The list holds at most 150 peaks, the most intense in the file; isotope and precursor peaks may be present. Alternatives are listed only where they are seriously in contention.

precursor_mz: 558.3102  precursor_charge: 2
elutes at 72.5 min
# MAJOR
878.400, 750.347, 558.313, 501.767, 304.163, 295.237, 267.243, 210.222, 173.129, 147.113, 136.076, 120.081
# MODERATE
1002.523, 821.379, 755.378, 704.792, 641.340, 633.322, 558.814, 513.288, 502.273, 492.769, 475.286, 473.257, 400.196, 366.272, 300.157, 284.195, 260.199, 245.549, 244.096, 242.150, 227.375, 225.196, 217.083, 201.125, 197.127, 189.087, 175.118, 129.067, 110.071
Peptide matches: {"QDRLNQTLK": 0.98}
Modified residues: none | Theoretical neutral mass: 1114.6095 Da | Explained intensity: 21% | Cleavages seen: 6 of 8 | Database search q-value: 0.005 | Observed mass: 1114.606 Da
Peak assignments: 147.113 y1, 260.199 y2, 244.096 b2, 400.196 b3, 513.288 b4, 755.378 b6, 558.313 p²⁺, 558.814 p²⁺ isotope

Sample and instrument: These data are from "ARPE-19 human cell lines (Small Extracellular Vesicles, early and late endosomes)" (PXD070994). This one is from Homo sapiens. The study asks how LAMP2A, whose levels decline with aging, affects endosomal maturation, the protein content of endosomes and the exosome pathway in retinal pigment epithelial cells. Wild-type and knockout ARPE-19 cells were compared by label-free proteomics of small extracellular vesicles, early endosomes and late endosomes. Conditions of this sample: strain: ARPE-19; material: small extracellular vesicles. Proteins were cut into peptides with trypsin. Mass spectrometer: Q Exactive HF.